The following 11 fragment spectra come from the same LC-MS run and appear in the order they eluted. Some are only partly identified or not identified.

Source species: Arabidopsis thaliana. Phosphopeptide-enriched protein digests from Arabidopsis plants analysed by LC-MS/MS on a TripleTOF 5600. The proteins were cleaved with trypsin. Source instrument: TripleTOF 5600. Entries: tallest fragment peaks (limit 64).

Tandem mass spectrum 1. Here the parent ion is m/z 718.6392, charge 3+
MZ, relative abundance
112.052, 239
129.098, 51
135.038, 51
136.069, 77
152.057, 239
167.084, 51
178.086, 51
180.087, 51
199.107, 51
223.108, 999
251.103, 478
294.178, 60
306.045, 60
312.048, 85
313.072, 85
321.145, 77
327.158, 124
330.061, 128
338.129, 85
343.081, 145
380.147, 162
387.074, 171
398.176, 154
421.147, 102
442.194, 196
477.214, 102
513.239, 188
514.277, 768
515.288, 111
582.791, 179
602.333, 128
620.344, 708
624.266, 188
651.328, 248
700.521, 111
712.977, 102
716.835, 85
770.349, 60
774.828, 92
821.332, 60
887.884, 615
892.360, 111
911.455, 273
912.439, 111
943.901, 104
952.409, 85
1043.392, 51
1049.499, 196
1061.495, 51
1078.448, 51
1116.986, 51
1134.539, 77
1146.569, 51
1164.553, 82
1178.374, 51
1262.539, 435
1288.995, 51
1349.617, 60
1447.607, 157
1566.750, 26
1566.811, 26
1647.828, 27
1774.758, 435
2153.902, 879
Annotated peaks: a2 (223.108) | b2 (251.103) | b3 (380.147) | int(PETN) (442.194) | y5 (514.277) | y11-H3PO4²⁺ (582.791) | y6 (651.328) | y14²⁺ (774.828) | b7 (821.332) | y16²⁺ (887.884) | b8 (892.360) | y8 (911.455) | y17-NH3²⁺ (943.901) | y17²⁺ (952.409) | y9 (1078.448) | y11-H3PO4 (1164.553) | y11 (1262.539) | y13-H3PO4 (1349.617) | y13 (1447.607) | y16 (1774.758) | parent (2153.902)
Best candidate: SYEPETNAPSS[+79.9663]PYHPAGNR
Estimated probability: 0.98
Precursor error: +4.9 ppm
Backbone bonds with an ion: 10 of 18
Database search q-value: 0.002

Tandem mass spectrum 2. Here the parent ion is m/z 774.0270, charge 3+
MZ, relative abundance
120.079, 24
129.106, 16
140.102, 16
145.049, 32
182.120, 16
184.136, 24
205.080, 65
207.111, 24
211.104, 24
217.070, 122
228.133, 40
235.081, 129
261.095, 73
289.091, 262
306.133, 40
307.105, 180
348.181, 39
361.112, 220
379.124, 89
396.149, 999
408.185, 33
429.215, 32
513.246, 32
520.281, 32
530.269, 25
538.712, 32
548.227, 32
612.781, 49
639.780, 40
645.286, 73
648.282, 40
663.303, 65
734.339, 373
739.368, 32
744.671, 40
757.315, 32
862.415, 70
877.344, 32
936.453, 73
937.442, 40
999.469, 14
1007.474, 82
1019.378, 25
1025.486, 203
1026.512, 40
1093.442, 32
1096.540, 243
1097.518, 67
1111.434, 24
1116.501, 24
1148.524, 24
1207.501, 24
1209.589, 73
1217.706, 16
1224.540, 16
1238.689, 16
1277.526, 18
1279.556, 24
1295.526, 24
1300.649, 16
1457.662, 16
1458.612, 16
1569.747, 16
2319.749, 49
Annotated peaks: F immonium (120.079) | y2 (205.080) | b2-NH3 (211.104) | b2 (228.133) | y3 (306.133) | y9²⁺ (513.246) | int(PSFTD) (548.227) | int(PPSFTD) (645.286) | y7 (734.339) | y8 (862.415) | b5 (877.344) | b15-NH3²⁺ (999.469) | y9-H2O (1007.474) | y9 (1025.486) | b7-H2O (1093.442) | y10 (1096.540) | b7 (1111.434) | b8-NH3 (1207.501) | y11 (1209.589) | b8 (1224.540) | b10 (1458.612)
Best candidate: QVQC[+305.0682]ISFIAYKPPSFTDA
Estimated probability: 0.85
Alternatives: other (prob. 0.15)
Precursor error: +1.7 ppm
Backbone bonds with an ion: 9 of 17
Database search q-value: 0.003

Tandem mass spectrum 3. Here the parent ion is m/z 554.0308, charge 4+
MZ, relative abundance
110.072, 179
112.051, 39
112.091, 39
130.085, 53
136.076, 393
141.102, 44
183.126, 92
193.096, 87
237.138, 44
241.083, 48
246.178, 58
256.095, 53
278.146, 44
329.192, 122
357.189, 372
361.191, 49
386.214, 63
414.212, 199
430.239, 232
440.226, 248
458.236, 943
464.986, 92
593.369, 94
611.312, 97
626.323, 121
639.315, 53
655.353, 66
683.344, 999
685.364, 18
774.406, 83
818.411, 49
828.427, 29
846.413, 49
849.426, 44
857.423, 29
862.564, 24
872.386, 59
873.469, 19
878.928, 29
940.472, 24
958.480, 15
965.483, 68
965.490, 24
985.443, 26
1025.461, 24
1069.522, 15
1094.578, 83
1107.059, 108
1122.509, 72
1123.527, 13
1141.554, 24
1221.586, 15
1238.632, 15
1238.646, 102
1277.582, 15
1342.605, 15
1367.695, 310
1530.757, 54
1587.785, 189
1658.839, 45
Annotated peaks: H immonium (110.072) | y1-NH3 (130.085) | Y immonium (136.076) | y2 (246.178) | b5²⁺ (278.146) | a3 (329.192) | b3 (357.189) | a4 (430.239) | b4-H2O (440.226) | b4 (458.236) | y14⁴⁺ (464.986) | y5 (593.369) | b6 (626.323) | a7 (655.353) | b7 (683.344) | a8 (818.411) | b8 (846.413) | y7 (862.564) | parent²⁺ (1107.059) | y9 (1367.695) | y10 (1530.757) | y11 (1587.785) | y12 (1658.839)
Best candidate: RAETPAGYPC[+305.0682]IRPIHVK
Estimated probability: 0.85
Alternatives: other (prob. 0.15)
Precursor error: +2.7 ppm
Backbone bonds with an ion: 9 of 16
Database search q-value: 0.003

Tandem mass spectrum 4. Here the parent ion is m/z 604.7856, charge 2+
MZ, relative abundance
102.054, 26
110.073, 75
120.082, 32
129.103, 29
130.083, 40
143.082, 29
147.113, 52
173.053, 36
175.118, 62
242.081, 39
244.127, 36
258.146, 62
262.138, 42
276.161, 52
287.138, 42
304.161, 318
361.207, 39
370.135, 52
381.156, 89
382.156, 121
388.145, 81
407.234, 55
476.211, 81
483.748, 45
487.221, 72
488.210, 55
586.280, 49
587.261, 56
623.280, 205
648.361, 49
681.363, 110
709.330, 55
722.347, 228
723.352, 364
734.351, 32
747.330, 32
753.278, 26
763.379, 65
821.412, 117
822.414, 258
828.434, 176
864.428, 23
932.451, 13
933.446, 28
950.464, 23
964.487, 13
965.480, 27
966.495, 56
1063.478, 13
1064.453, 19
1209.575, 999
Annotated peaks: E immonium (102.054) | F immonium (120.082) | b2 (173.053) | y1 (175.118) | b3-H2O (242.081) | y2-NH3 (287.138) | y2 (304.161) | b4-H2O (370.135) | b4 (388.145) | y4 (476.211) | b5 (487.221) | b6 (586.280) | y5 (623.280) | y6 (722.347) | y7 (821.412) | y8-NH3 (932.451)
Best candidate: N[+0.9840]GSQVVFGDER
Estimated probability: 0.90
Precursor error: +8.0 ppm
Backbone bonds with an ion: 7 of 10

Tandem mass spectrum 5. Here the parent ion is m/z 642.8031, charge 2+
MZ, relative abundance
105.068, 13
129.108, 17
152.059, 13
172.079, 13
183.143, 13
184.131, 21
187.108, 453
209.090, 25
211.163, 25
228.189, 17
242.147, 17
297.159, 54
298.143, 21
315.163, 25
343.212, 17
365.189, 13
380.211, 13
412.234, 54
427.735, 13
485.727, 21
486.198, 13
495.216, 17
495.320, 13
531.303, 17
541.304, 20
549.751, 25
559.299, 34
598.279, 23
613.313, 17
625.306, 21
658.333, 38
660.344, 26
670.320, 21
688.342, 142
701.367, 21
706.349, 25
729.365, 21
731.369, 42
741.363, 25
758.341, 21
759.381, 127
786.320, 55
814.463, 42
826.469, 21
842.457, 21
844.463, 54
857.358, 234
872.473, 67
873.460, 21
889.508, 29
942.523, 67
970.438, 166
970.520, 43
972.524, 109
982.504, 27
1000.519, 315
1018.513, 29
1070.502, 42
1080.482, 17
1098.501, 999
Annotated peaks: y2 (187.108) | y3-NH3 (298.143) | y3 (315.163) | b3 (343.212) | b4-H3PO4 (412.234) | b8²⁺ (485.727) | b9²⁺ (549.751) | b5-H3PO4 (559.299) | b10²⁺ (598.279) | b6-H3PO4 (688.342) | b7-H3PO4 (759.381) | b6 (786.320) | b7 (857.358) | b8-H3PO4 (872.473) | b8 (970.438) | b9-H3PO4 (1000.519) | a9 (1070.502) | b9-H2O (1080.482) | b9 (1098.501)
Best candidate: RVSS[+79.9663]FEALQPA
Estimated probability: 0.90
Alternatives: RVS[+79.9663]SFEALQPA (prob. 0.05)
Precursor error: +0.4 ppm
Backbone bonds with an ion: 6 of 10
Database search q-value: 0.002

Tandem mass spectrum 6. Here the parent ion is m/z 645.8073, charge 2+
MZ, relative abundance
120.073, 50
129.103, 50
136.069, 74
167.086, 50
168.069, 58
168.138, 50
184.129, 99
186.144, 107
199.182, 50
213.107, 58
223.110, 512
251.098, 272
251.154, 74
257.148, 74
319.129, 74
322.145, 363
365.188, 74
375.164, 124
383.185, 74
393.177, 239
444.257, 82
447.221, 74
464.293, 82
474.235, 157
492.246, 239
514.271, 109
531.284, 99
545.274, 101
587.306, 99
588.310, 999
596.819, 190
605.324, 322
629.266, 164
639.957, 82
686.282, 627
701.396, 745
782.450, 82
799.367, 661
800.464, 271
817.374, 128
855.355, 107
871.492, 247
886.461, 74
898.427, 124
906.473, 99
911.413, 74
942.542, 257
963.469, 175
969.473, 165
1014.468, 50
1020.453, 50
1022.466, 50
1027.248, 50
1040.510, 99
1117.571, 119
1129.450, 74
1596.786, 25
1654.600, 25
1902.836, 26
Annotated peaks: a2 (223.110) | b2 (251.098) | b3 (322.145) | b4-H2O (375.164) | b4 (393.177) | y4-H3PO4 (444.257) | b5-H2O (474.235) | b5 (492.246) | y5-H3PO4 (531.284) | y6-H3PO4 (588.310) | parent-H3PO4²⁺ (596.819) | b6 (605.324) | y5 (629.266) | y6 (686.282) | y7-H3PO4 (701.396) | y7 (799.367) | y8-H3PO4 (800.464) | y9-H3PO4 (871.492) | y8 (898.427) | y10-H3PO4 (942.542) | y9 (969.473) | y10 (1040.510)
Best candidate: SYAAVLGSSLS[+79.9663]R
Estimated probability: 0.70
Alternatives: SYAAVLGSS[+79.9663]LSR (prob. 0.25)

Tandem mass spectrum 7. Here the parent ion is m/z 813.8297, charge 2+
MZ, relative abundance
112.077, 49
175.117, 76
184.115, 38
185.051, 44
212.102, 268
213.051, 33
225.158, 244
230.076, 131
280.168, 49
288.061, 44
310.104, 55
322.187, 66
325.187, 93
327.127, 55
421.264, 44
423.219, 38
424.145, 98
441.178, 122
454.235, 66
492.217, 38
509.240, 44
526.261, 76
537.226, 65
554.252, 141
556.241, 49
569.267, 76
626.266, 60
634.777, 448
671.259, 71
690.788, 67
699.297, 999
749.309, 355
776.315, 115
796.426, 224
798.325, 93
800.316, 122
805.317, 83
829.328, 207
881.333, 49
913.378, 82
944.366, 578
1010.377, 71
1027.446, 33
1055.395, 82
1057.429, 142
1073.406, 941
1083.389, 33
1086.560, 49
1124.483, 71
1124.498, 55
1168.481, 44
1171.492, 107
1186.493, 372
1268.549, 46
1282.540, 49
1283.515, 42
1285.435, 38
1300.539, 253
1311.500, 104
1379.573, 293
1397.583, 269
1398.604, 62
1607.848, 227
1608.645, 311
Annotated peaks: y1 (175.117) | int(NP) (212.102) | b2-NH3 (213.051) | b2 (230.076) | b3-NH3 (310.104) | y2 (322.187) | int(PNI) (325.187) | b3 (327.127) | y3 (421.264) | b4-NH3 (424.145) | b4 (441.178) | a5 (526.261) | b5-NH3 (537.226) | b5 (554.252) | y9-NH3²⁺ (690.788) | y9²⁺ (699.297) | b7 (798.325) | parent-NH3²⁺ (805.317) | y4 (829.328) | y5 (944.366) | y6-H2O (1055.395) | y6 (1073.406) | y7-H2O (1168.481) | y7 (1186.493) | y8-H2O (1282.540) | y8-NH3 (1283.515) | y8 (1300.539) | y9-H2O (1379.573) | y9 (1397.583)
Best candidate: DNPNIEDC[+305.0682]VFR
Estimated probability: 0.90
Precursor error: -0.1 ppm
Backbone bonds with an ion: 9 of 10
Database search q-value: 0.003

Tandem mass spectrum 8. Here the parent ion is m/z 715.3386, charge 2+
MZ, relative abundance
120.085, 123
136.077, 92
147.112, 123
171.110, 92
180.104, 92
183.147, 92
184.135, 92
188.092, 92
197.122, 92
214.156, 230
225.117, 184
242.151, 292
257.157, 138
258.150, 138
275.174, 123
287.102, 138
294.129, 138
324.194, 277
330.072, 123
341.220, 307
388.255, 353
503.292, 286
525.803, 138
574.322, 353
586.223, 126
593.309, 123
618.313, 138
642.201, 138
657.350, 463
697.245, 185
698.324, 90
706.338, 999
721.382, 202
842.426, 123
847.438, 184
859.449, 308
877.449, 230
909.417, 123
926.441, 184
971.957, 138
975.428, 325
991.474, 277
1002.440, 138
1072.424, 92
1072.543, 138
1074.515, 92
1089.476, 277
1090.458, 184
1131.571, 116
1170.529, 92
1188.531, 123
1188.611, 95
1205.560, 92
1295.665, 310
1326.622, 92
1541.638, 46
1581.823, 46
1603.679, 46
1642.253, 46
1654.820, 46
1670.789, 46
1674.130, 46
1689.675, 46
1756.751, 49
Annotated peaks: y1 (147.112) | a2 (214.156) | b2 (242.151) | y2-NH3 (258.150) | y2 (275.174) | b3-NH3 (324.194) | b3 (341.220) | y3 (388.255) | y4 (503.292) | y5 (574.322) | parent-H2O²⁺ (706.338) | y6 (721.382) | y8-H3PO4 (877.449) | y8 (975.428) | y9-H3PO4 (991.474) | y9-NH3 (1072.424) | y9 (1089.476) | y10-H2O (1170.529) | y10 (1188.531)
Best candidate: QLVNS[+79.9663]SFADLQK
Estimated probability: 0.55
Alternatives: QLVNSS[+79.9663]FADLQK (prob. 0.40)

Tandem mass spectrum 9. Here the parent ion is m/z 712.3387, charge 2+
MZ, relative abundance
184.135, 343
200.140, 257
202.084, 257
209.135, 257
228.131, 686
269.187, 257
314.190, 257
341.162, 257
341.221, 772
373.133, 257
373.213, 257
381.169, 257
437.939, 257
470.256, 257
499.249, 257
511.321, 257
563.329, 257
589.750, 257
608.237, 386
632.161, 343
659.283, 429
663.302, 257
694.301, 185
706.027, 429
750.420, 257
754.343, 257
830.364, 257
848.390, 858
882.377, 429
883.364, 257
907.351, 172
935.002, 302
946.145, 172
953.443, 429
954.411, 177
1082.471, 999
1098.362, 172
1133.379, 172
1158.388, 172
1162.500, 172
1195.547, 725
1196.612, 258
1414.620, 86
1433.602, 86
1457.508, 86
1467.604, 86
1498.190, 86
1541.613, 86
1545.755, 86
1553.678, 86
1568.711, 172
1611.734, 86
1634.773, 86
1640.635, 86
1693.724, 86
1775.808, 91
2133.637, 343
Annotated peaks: none made
Best candidate: no confident match

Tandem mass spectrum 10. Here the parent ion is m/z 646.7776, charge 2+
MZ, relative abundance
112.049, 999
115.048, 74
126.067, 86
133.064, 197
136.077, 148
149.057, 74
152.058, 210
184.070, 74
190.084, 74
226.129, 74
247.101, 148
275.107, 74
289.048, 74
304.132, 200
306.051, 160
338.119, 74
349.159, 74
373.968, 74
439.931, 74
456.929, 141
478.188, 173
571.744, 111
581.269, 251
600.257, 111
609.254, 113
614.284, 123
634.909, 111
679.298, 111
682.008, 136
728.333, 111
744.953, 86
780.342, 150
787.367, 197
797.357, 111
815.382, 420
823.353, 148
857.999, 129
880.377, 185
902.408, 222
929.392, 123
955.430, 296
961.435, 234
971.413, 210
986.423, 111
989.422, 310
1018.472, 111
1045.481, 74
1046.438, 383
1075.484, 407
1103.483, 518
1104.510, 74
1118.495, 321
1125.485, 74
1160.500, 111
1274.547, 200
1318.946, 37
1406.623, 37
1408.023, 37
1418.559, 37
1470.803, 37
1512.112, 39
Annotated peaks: Y immonium (136.077) | y3 (190.084) | y4 (247.101) | y7 (478.188) | b12-H2O²⁺ (571.744) | b5 (581.269) | b13-H2O²⁺ (600.257) | b13²⁺ (609.254) | b6 (728.333) | b7-H2O (797.357) | b7 (815.382) | b8 (902.408) | y11 (955.430) | a9 (961.435) | b9-H2O (971.413) | b9 (989.422) | b10 (1046.438) | a11 (1075.484) | b11 (1103.483) | y12 (1118.495) | b12 (1160.500)
Best candidate: SSYSRFSSSGGGGG
Estimated probability: 0.99
Precursor error: -1.7 ppm
Backbone bonds with an ion: 11 of 13
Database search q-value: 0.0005
Source protein: Keratin, type I cytoskeletal 9 (KRT9, P35527)

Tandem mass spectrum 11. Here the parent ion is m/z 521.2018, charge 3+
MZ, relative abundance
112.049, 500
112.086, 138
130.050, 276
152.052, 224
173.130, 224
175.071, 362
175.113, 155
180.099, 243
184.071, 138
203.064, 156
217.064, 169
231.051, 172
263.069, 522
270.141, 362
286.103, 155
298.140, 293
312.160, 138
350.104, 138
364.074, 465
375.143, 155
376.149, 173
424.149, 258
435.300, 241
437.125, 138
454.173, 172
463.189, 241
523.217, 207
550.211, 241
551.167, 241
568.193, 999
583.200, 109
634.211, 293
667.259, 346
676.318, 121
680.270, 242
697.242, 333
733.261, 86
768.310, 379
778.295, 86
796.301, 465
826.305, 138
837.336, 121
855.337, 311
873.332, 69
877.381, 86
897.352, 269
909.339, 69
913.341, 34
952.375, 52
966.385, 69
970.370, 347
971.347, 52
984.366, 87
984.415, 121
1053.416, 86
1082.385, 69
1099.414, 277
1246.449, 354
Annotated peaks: R-NH3 immonium (112.086) | a2 (175.071) | b2 (203.064) | b3-H2O (298.140) | int(M[+15.9949]DS) (350.104) | b4 (463.189) | y7²⁺ (550.211) | y2 (583.200) | y9²⁺ (680.270) | y3 (697.242) | y4-H2O (778.295) | y4 (796.301) | y5 (897.352) | y6-H2O (966.385) | y7-NH3 (1082.385) | y7 (1099.414) | y8 (1246.449)
Best candidate: DSIM[+15.9949]DSTVNC[+305.0682]R
Estimated probability: 0.90
Precursor error: -1.2 ppm
Backbone bonds with an ion: 7 of 10
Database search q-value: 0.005